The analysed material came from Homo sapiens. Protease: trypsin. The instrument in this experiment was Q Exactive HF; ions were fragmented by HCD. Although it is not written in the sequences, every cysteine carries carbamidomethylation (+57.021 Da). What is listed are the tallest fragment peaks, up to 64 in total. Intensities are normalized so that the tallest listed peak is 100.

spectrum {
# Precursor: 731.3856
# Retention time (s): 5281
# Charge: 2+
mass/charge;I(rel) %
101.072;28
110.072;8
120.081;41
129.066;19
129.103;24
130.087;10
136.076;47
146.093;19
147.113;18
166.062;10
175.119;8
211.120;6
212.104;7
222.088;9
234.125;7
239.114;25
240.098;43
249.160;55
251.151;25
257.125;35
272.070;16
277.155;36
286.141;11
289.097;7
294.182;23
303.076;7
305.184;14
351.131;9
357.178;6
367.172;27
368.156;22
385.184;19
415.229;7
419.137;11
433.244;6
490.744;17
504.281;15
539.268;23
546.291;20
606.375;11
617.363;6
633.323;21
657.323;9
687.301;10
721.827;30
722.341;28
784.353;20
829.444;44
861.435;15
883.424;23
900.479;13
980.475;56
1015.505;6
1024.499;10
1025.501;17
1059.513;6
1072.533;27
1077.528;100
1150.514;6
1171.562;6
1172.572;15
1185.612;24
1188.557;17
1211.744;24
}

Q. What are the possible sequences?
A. YLLGDAPVSPSSQK
Est. probability: 99%

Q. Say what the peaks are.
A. y1 147.113, y5 546.291, y8(2+) 415.229, y9 900.479, y10 1015.505, y11 1072.533, y12 1185.612, b2 277.155, b6 633.323, b8 829.444, y1-H2O 129.103, y1-NH3 130.087, a2 249.160, int LGD 286.141, int LGDA 357.178, immonium Q 101.072, immonium Y 136.076
Probably mixed in: QCFYEDIAQGTK (2+, m/z 730.33): b2 289.097, y3 305.184, y4 433.244, y5 504.281, y6 617.363, y8 861.435, y9 1024.499, y10 1171.562